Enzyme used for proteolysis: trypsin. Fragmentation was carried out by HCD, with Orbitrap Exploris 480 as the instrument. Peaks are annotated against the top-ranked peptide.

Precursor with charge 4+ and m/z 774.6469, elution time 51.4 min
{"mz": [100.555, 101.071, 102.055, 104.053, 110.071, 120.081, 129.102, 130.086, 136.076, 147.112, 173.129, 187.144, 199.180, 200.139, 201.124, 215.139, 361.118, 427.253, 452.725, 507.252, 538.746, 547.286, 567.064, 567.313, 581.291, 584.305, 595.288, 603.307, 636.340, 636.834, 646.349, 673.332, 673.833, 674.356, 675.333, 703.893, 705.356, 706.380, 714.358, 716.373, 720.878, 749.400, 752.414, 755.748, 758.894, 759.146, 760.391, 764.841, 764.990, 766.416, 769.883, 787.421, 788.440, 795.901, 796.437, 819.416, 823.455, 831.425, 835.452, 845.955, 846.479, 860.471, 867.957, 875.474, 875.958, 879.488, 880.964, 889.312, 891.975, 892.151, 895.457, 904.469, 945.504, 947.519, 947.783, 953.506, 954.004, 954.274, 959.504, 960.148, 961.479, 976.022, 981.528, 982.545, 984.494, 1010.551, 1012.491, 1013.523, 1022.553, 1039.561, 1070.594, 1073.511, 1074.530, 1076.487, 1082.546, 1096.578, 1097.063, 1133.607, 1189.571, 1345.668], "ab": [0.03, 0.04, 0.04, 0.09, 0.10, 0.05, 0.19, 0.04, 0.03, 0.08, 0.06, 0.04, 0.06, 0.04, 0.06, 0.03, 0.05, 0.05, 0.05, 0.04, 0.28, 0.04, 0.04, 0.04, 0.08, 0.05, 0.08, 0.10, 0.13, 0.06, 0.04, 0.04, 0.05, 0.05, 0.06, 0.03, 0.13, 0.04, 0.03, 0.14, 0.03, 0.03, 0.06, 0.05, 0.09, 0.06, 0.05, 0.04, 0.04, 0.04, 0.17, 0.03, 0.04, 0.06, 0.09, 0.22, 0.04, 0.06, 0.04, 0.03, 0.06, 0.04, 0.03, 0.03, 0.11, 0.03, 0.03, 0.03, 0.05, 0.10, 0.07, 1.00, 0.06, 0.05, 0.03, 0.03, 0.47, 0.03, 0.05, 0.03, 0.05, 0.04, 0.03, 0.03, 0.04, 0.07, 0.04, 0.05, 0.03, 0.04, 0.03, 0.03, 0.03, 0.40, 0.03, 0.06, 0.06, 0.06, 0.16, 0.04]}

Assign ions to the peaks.
101.071 -> Q immonium, 102.055 -> E immonium, 104.053 -> M immonium, 110.071 -> H immonium, 129.102 -> y1-H2O, 130.086 -> y1-NH3, 147.112 -> y1, 200.139 -> y2-H2O, 201.124 -> y2-NH3, 361.118 -> internal GMGD, 452.725 -> b8²⁺, 538.746 -> b10²⁺, 584.305 -> y16³⁺, 595.288 -> b11²⁺, 603.307 -> y17³⁺, 636.340 -> y18³⁺, 636.834 -> y12²⁺, 673.332 -> b13²⁺, 673.833 -> b13²⁺ 13C, 675.333 -> y6, 705.356 -> y13²⁺, 716.373 -> b6, 720.878 -> b14-H2O²⁺, 769.883 -> y14²⁺, 819.416 -> y15²⁺, 875.958 -> y16²⁺, 895.457 -> y17-H2O²⁺, 904.469 -> y17²⁺, 945.504 -> y18-NH3²⁺, 954.004 -> y18²⁺, 960.148 -> b27³⁺, 961.479 -> b9, 1010.551 -> y19²⁺, 1012.491 -> b10-CH4SO, 1076.487 -> b10, 1096.578 -> y21²⁺, 1097.063 -> b21²⁺, 1189.571 -> b11, 1345.668 -> b13

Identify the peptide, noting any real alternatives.
M(+15.99)ADRILGMGDIVGLVEHAAARIDEEQAAK
Confidence: 95%
Competing matches: none found